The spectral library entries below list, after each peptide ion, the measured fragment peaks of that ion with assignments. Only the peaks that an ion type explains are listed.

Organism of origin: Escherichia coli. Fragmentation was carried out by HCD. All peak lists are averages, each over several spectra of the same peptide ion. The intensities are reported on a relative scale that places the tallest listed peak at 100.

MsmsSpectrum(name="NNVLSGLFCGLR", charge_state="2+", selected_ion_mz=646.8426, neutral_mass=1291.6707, ms2=[(120.081,17,"immonium F"),(158.092,4,"y1-NH3+"),(171.113,3,"internal GL"),(175.119,21,"y1+"),(186.123,6,"internal NV-CO"),(201.099,10,"a2+"),(201.123,5,"internal LS"),(212.067,26,"b2-NH3+"),(214.120,3,"internal NV"),(229.093,100,"b2+"),(300.167,6,"a3+"),(310.151,3,"b3-H2O+"),(311.136,13,"b3-NH3+"),(328.162,41,"b3+"),(345.224,3,"y3+"),(448.232,5,"y4+"),(578.273,3,"y5-NH3+"),(595.300,11,"y5+"),(708.387,5,"y6+"),(765.409,21,"y7+"),(852.440,60,"y8+"),(947.517,3,"y9-H2O+"),(965.525,60,"y9+"),(1064.595,14,"y10+")])
Confidence: almost certain, 99%

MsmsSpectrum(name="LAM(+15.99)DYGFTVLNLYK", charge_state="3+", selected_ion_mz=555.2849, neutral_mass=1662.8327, ms2=[(173.129,19,"internal TV-CO"),(185.129,79,"b2+"),(201.124,15,"internal TV"),(219.079,5,"internal AM(+15.99)"),(221.092,5,"internal YG"),(249.160,10,"internal LY-CO"),(251.103,12,"internal DY-CO"),(277.154,8,"internal LY"),(279.097,8,"internal DY"),(310.176,30,"y2+"),(336.118,7,"internal DYG"),(341.219,9,"internal LNL"),(423.262,11,"y3+"),(520.273,6,"y4-NH3+"),(537.304,34,"y4+"),(650.389,34,"y5+"),(749.453,20,"y6+"),(850.509,50,"y7+"),(997.570,30,"y8+"),(1054.593,100,"y9+"),(1217.656,49,"y10+"),(1332.683,43,"y11+")])
Confidence: almost certain, 99%